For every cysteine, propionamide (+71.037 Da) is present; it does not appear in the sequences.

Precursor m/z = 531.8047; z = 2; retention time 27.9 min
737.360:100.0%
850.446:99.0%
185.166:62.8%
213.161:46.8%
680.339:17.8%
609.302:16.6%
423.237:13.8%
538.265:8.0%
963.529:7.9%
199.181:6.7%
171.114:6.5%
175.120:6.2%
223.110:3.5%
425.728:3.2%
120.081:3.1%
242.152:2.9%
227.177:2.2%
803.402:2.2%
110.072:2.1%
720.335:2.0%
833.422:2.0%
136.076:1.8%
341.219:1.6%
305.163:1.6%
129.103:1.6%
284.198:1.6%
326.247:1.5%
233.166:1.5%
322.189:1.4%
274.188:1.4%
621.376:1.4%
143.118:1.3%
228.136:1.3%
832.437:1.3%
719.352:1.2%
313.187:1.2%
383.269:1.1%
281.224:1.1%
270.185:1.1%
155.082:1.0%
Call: VILGAADTFR
P(correct): 99%
Monoisotopic mass: 1061.5869 Da; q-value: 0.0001; From protein: Signal recognition particle receptor FtsY (ftsY, A0A1M6EKG7); Measured neutral mass: 1061.595 Da; Stretches of unproven order: none
Fragment matches: imm(F) = 120.081; LG-CO internal = 143.118; LG internal = 171.114; y1 = 175.120; a2 = 185.166; IL-CO internal = 199.181; b2 = 213.161; IL internal = 227.177; LGA internal = 242.152; ILG internal = 284.198; y2-NH3 = 305.163; LGAA internal = 313.187; y2 = 322.189; b3 = 326.247; b4 = 383.269; y3 = 423.237; y8++ = 425.728; y4 = 538.265; y5 = 609.302; y6 = 680.339; y7-H2O = 719.352; y7-NH3 = 720.335; y7 = 737.360; y8-H2O = 832.437; y8-NH3 = 833.422; y8 = 850.446; y9 = 963.529

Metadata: Sample origin: Desulfofundulus sp. TPOSR. Sample details: strain: TPOSR (DSM 110707); genome: GCF_011393055.1; material: cells; treatment: lactate (20 mM) as electron donor; time: mid-exponential phase. The enzyme used for digestion was trypsin. Which instrument and fragmentation? Orbitrap Exploris 480 and HCD.